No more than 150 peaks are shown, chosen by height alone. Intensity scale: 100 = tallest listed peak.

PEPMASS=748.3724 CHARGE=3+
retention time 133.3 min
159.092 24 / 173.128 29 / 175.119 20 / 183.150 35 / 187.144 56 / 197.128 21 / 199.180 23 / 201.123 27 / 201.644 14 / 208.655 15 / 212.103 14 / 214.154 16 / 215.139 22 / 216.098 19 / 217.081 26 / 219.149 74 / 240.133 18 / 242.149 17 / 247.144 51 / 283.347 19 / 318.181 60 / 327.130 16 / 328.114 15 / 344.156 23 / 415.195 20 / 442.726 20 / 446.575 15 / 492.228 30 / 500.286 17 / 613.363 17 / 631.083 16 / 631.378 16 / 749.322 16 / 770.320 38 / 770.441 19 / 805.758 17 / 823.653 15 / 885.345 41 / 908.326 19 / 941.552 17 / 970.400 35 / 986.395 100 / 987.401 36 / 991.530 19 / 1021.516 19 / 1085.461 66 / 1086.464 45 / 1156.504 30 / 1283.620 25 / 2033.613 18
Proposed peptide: VFALSLITNQAVTDYDSEEK 0.90
Chemical formula: C99H155N23O36
Backbone bonds with an ion: 9 of 19
Measured neutral mass: 2242.095 Da
Stretches of unproven order: V1-F2, L4-L6, I7-Q10, Y15-D16, S17-K20
Peaks accounted for:
986.395: y8
219.149: a2
1085.461: y9
318.181: b3
187.144: IT-CO internal
247.144: b2
1086.464: y9 isotope
885.345: y7
770.320: y6
987.401: y8 isotope
1156.504: y10
492.228: y4
173.128: LS-CO internal
201.123: LS internal
217.081: TD internal
344.156: TNQ internal
215.139: IT internal
197.128: IT-H2O internal
415.195: TNQA internal
216.098: TN internal
941.552: b9-H2O
500.286: b5-H2O
631.378: b6

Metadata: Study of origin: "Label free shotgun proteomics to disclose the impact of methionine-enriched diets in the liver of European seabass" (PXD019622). Species of origin: Dicentrarchus labrax. Protein digestion was performed with trypsin. Recorded on Q Exactive.